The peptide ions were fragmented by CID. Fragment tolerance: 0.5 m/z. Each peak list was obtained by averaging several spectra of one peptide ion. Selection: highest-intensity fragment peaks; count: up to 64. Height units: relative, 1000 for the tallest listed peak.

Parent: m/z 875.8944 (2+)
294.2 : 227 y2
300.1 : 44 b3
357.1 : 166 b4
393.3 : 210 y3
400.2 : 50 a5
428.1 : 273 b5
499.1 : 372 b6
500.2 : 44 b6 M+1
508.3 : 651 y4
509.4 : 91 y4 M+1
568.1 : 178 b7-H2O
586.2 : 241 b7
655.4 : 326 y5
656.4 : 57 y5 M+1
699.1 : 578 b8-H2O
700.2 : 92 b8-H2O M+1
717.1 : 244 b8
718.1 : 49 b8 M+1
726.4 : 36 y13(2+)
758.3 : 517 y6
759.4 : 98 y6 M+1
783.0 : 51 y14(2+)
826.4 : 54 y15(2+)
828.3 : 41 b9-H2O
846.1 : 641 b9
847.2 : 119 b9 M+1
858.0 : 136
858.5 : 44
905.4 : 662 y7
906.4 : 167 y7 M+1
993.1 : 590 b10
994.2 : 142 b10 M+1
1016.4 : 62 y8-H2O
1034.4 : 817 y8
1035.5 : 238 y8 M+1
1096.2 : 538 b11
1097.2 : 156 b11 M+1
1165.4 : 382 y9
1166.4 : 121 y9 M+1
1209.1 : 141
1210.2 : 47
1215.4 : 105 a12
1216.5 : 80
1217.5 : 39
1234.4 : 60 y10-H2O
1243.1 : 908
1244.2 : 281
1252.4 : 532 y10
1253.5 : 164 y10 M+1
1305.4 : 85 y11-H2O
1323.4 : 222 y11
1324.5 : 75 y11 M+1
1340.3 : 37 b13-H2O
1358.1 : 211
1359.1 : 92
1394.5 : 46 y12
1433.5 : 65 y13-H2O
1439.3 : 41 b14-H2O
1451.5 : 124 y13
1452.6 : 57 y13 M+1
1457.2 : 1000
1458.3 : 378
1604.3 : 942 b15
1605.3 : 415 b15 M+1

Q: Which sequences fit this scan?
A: [+42.0106]-GSIGAASMEFCFDVFK (99%)